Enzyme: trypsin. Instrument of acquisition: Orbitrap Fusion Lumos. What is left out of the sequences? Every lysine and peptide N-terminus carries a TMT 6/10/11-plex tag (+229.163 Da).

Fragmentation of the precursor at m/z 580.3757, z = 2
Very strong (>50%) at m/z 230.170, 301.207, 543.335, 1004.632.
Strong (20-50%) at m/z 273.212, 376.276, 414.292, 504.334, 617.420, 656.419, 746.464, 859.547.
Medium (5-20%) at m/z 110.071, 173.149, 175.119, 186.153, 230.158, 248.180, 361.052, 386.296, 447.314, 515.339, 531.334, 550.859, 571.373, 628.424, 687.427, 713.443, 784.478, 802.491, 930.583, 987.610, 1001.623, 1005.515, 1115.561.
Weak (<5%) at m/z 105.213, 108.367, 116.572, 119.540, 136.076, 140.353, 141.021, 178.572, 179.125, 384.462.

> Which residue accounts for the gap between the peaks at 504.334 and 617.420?
The difference is 113.086, which corresponds to leucine or isoleucine (L/I), residue mass 113.084.

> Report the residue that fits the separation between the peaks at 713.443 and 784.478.
A difference of 71.035 is observed; it matches alanine (A), residue mass 71.037.

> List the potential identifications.
ALELGAK (highly likely, 95%)

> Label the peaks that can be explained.
tag ion (230.170), b3 (543.335), b1 (301.207), y3 (504.334), y4 (617.420), y1 (376.276), y6 (859.547), b4 (656.419), b2 (414.292), a1 (273.212), y5 (746.464), b5 (713.443), b6 (784.478), y2 (447.314), a3 (515.339), parent-H2O²⁺ (571.373), a2 (386.296), a4 (628.424)